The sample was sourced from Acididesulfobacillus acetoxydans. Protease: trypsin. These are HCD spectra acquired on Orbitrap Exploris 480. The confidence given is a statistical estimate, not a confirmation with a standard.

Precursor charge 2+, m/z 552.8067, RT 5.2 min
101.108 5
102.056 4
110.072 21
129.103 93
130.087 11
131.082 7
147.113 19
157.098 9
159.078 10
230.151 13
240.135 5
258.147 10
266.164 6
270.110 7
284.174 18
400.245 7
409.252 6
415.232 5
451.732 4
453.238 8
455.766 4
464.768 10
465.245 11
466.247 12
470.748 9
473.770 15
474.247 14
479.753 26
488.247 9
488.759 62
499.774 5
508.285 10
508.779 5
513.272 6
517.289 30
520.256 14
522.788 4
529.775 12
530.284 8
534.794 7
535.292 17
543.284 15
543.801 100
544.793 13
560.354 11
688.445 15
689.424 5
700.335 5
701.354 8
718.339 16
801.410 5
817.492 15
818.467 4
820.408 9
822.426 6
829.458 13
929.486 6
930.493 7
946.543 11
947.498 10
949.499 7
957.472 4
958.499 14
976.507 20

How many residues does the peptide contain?
9 residues in total.

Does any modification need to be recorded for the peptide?
No, nothing to report.

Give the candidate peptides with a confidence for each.
ASEEKRKEK
Estimated probability: 99%
Alternative assignments: none

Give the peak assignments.
147.113 y1 +K | 560.354 y4 +RKE | 688.445 y5 +K | 817.492 y6 +E | 409.252 y6(2+) | 946.543 y7 +E | 473.770 y7(2+) | 517.289 y8(2+) +S | 159.078 b2 +AS | 701.354 b6 | 829.458 b7 +K | 415.232 b7(2+) | 958.499 b8 +E | 479.753 b8(2+) | 129.103 y1-H2O | 130.087 y1-NH3 | 258.147 y2-H2O | 400.245 y6-H2O(2+) | 464.768 y7-H2O(2+) | 508.285 y8-H2O(2+) | 508.779 y8-NH3(2+) | 270.110 b3-H2O | 470.748 b8-H2O(2+) | 131.082 a2 | 543.801 precursor-H2O(2+) | 101.108 K immonium | 102.056 E immonium